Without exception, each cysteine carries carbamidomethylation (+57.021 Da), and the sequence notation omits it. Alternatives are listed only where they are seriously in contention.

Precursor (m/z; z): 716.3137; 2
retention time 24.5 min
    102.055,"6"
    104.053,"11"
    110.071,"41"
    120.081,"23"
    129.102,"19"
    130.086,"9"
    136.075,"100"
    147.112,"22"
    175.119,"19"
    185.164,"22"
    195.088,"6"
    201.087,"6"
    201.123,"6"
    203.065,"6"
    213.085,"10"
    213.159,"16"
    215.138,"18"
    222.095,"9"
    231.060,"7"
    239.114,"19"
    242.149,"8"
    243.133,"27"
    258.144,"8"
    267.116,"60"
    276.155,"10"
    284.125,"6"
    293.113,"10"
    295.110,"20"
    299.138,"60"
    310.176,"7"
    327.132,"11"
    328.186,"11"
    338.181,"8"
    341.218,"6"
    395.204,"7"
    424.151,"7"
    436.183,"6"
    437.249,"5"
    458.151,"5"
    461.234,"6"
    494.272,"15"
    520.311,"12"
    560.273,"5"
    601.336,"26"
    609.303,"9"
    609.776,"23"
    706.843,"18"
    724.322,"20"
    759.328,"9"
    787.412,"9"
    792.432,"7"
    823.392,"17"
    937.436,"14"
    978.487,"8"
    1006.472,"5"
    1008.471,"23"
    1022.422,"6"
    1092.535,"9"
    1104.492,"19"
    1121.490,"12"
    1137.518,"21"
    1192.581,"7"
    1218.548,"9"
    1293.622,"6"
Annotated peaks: y(1) at 175.119, y(2) at 338.181, y(3) at 395.204, y(4) at 494.272, y(5) at 609.303, y(6) at 724.322, y(7) at 823.392, y(8) at 937.436, y(9) at 1008.471, y(10) at 1137.518, b(2) at 295.110, b(3) at 424.151, a(2) at 267.116, imm. E at 102.055, imm. M at 104.053, imm. Y at 136.075
Putative peptide: MYEANVDDVGYR (confidence 99%)
Modified residues: none; Calculated mass: 1430.6136 Da; Precursor mass error: -0.5 ppm; Matched intensity: 37%; Measured neutral mass: 1430.613 Da; Order taken from the database: M1-Y2

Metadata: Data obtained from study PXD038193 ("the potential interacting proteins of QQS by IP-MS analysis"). In terms of species, the sample is from Arabidopsis thaliana. Anthers at flower stages 12-15 were collected; proteins were immunoprecipitated via the FLAG or GFP tag and analysed by LC-MS/MS on an LTQ instrument. Experimental condition: material: anthers; time: flower stage 12-15; genotype: QQS overexpression (35S:QQS-GFP); extract: anti-GFP immunoprecipitation. Protein cleavage by trypsin. Recorded with HCD fragmentation (instrument: LTQ).